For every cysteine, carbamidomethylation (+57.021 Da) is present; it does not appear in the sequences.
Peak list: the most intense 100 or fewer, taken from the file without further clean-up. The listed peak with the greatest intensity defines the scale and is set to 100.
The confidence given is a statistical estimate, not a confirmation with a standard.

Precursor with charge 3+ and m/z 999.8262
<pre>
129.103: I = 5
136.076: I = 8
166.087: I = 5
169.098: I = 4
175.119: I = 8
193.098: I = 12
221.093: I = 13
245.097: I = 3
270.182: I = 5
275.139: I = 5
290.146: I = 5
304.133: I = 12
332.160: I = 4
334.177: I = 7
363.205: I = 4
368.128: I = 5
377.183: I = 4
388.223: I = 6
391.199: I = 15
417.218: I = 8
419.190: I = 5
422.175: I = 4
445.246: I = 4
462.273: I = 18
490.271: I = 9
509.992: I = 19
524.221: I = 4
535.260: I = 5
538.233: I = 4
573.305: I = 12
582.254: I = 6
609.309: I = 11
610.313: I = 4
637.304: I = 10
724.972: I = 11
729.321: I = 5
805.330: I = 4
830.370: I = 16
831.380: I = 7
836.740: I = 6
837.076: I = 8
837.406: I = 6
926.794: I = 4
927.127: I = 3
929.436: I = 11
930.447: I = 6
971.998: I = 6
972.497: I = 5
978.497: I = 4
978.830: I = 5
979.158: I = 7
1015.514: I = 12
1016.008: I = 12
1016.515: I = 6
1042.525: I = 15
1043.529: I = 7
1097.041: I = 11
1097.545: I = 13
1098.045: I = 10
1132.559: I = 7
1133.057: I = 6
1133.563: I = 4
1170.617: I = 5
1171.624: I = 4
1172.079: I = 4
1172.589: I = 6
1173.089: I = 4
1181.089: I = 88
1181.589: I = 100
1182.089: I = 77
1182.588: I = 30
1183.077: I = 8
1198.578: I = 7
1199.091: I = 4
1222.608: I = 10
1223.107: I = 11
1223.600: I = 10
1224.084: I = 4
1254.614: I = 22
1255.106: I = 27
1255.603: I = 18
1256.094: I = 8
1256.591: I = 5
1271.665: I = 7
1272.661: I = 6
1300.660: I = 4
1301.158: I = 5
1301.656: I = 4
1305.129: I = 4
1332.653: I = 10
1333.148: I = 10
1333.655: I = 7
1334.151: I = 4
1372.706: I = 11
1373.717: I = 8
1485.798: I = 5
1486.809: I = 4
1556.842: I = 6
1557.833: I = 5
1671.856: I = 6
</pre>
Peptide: GYLGVM(+15.99)PAYSAAEDALTTKLVTFYEDR (99%)
PTMs: oxidation on M6
Precursor mass error: +3.0 ppm
Explained intensity: 85%
Organism: Homo sapiens
Residues the ladder does not order: G1-Y2, A11-E13
Peaks accounted for: 175.12 y1; 290.15 y2; 419.19 y3; 582.25 y4; 729.32 y5; 830.37 y6; 929.44 y7; 1042.53 y8; 1170.62 y9; 1271.67 y10; 1372.71 y11; 1485.80 y12; 1556.84 y13; 1671.86 y14; 972.00 y17²⁺; 1015.51 y18²⁺; 1097.04 y19²⁺; 1132.56 y20²⁺; 1181.09 y21²⁺; 1254.61 y22²⁺; 1332.65 y24²⁺; 221.09 b2; 334.18 b3; 391.20 b4; 490.27 b5; 637.30 b6; 1172.08 y21-H2O²⁺; 1222.61 y22-CH4SO²⁺; 573.31 b6-CH4SO; 1133.56 b12-CH4SO; 193.10 a2; 363.21 a4; 462.27 a5; 609.31 a6; 978.50 parent-CH4SO³⁺; 169.10 int(PA); 245.10 int(M(+15.99)P); 270.18 int(LGV); 304.13 int(GVM(+15.99)); 332.16 int(PAY); 417.22 int(LGVM(+15.99)); 136.08 imm Y; 610.31 a6 iso1; 831.38 y6 iso1; 930.45 y7 iso1; 972.50 y17²⁺ iso1; 978.83 parent-CH4SO³⁺ iso1; 979.16 parent-CH4SO³⁺ iso2; 1016.01 y18²⁺ iso1; 1016.52 y18²⁺ iso2; 1043.53 y8 iso1; 1097.55 y19²⁺ iso1; 1098.05 y19²⁺ iso2; 1133.06 y20²⁺ iso1; 1171.62 y9 iso1; 1172.59 y21-H2O²⁺ iso1; 1173.09 y21-H2O²⁺ iso2; 1181.59 y21²⁺ iso1; 1182.09 y21²⁺ iso2; 1182.59 y21²⁺ iso3; 1223.11 y22-CH4SO²⁺ iso1; 1223.60 y22-CH4SO²⁺ iso2; 1255.11 y22²⁺ iso1; 1255.60 y22²⁺ iso2; 1256.09 y22²⁺ iso3; 1272.66 y10 iso1; 1333.15 y24²⁺ iso1; 1333.66 y24²⁺ iso2; 1334.15 y24²⁺ iso3; 1373.72 y11 iso1; 1486.81 y12 iso1; 1557.83 y13 iso1

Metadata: The biological source of the sample is Homo sapiens. The enzyme used for digestion was trypsin. Fragmentation method: HCD.